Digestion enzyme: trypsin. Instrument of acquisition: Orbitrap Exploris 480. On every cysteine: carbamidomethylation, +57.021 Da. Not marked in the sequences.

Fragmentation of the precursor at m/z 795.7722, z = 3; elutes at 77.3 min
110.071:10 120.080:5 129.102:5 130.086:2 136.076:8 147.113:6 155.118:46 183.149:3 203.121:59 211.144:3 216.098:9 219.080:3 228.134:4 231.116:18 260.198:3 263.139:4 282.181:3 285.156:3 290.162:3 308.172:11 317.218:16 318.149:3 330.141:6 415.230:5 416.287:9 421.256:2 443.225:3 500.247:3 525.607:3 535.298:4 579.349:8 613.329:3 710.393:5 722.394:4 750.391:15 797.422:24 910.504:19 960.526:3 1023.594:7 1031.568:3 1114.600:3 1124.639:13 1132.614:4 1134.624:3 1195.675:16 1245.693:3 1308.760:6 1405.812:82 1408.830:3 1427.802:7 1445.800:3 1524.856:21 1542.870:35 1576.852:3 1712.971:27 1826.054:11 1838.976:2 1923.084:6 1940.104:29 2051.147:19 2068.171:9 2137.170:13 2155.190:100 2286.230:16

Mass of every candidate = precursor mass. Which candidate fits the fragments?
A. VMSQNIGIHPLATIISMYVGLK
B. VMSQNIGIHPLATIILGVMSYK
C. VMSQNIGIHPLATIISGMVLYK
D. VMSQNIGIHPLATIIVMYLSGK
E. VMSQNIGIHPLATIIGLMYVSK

A - VMSQNIGIHPLATIISMYVGLK. b and y ions matched in the spectrum: 22 for A, 17 for B, 18 for C, 17 for D and 17 for E.

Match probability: 99%
Peak labels: 2155.190 = y20, 1405.812 = y13, 203.121 = a2, 1542.870 = y14, 1940.104 = y18, 1712.971 = y16, 797.422 = y7, 1524.856 = y14-H2O, 2051.147 = y19-NH3, 910.504 = y8, 231.116 = b2, 1195.675 = y11, 2286.230 = y21, 317.218 = y3, 2137.170 = y20-H2O, 1124.639 = y10, 1826.054 = y17, 308.172 = internal GIH, 110.071 = Imm-H, 416.287 = y4, 216.098 = internal SQ, 2068.171 = y19, 136.076 = Imm-Y, 579.349 = y5, 1023.594 = y9, 1308.760 = y12, 147.113 = y1, 1923.084 = y18-NH3, 330.141 = internal SQN, 710.393 = y6, 129.102 = y1-H2O, 228.134 = internal NI, 263.139 = internal YV, 183.149 = internal PL-CO, 260.198 = y2, 1134.624 = y21-H2O 2+, 211.144 = internal PL, 443.225 = internal SQNI, 318.149 = b3, 219.080 = internal MS, 285.156 = internal NIG, 282.181 = internal PLA, 130.086 = y1-NH3, 421.256 = internal IGIH